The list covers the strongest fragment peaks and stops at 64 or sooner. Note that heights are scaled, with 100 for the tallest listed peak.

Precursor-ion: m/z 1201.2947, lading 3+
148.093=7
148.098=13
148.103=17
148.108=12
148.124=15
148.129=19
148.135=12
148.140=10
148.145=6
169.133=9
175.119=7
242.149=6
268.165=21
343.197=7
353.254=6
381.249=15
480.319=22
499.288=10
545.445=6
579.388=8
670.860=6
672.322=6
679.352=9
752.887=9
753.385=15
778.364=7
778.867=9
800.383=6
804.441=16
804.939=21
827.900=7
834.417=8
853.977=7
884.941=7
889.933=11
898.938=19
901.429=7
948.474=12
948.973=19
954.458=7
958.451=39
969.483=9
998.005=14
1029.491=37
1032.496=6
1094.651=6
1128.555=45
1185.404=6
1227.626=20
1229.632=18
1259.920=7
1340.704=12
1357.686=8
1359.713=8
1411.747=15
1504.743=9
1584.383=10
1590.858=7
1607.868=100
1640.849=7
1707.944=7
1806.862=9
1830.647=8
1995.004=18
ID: GAITGVDTSKEGLQFYEVVPVALVVAGTQMATGHR (confident)
Molecular formula: C159H257N43O50S | Mass error: +0.3 ppm | Cleavages seen: 20 of 34 | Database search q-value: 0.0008 | Protein: Uncharacterized lipoprotein YdcL (ydcL, P64452)
Annotation:
- y16, 1607.87
- y11, 1128.56
- y9, 958.45
- y10, 1029.49
- internal-PVALV, 480.32
- internal-PVA, 268.17
- y16^2+ M+1, 804.94
- y12, 1227.63
- b17^2+, 898.94
- b18^2+ M+1, 948.97
- b19, 1995.00
- b13, 1229.63
- y16^2+, 804.44
- internal-PVAL, 381.25
- b15^2+ M+1, 753.39
- y14, 1411.75
- b19^2+, 998.01
- y13, 1340.70
- b18^2+, 948.47
- b17-H2O^2+, 889.93
- b6, 499.29
- b15^2+, 752.89
- b14^2+, 679.35
- b16^2+, 834.42
- internal-PVALVV, 579.39
- b14, 1357.69
- y8, 901.43
- y1, 175.12
- y17^2+, 853.98
- b4, 343.20
- y13^2+, 670.86
- y6, 672.32
- b3, 242.15
- y7, 800.38

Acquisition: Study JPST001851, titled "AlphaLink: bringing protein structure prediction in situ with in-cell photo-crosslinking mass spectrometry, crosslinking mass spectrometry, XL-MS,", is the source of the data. Origin (species): Escherichia coli. The sample: run type: fraction series; strain: K12; material: cells; treatment: photo-leucine labelling and in-cell UV crosslinking; dose: 0.75 mM photo-leucine; time: 22 h growth; medium: M9 minimal medium with 0.2% glucose; extract: membrane fraction, crosslinked peptides enriched by SCX and SEC; fraction: SCX20_SEC6. enzyme=trypsin. Data acquired on Orbitrap Fusion Lumos.